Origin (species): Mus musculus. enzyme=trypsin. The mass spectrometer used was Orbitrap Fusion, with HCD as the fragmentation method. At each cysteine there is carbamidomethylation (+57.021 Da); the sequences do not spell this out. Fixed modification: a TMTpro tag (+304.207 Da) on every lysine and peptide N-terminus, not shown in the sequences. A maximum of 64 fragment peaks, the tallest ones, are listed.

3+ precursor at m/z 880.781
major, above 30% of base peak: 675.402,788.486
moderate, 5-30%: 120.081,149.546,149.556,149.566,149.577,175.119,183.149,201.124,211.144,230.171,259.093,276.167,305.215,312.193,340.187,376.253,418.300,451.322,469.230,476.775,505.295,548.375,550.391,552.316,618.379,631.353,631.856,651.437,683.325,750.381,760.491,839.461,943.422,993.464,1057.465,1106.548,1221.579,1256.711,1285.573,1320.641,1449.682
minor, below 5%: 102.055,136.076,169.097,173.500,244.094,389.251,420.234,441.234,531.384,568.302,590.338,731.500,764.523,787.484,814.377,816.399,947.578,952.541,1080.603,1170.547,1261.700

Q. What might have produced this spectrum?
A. AELGIPLEEVDLNEM(ox)DYLTR 99%

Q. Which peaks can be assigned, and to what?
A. 788.486 is b5; 675.402 is b4; 340.187 is internal PLE; 183.149 is internal IP-CO; 760.491 is a5; 211.144 is internal IP; 469.230 is internal PLEE; 1221.579 is y10-CH4SO; 505.295 is b2; 993.464 is y8-CH4SO; 552.316 is y4; 376.253 is b1; 1285.573 is y10; 1057.465 is y8; 1106.548 is y9-CH4SO; 618.379 is b3; 276.167 is y2; 175.119 is y1; 683.325 is internal PLEEVD; 305.215 is whole tag; 1320.641 is y11-CH4SO; 750.381 is y6-CH4SO; 1256.711 is b9; 259.093 is internal EE; 1449.682 is y12-CH4SO; 943.422 is y7; 814.377 is y6; 1170.547 is y9; 102.055 is E immonium; 389.251 is y3; 136.076 is Y immonium; 568.302 is internal PLEEV; 244.094 is internal NE

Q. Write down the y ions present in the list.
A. y1, y2, y3, y4, y6, y7, y8, y9 and y10.

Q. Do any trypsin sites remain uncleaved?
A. None.

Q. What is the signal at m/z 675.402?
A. m/z 675.402 corresponds to b4, i.e. the first 4 residues (AELG), charge 1+.

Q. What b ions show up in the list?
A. b1, b2, b3, b4, b5 and b9.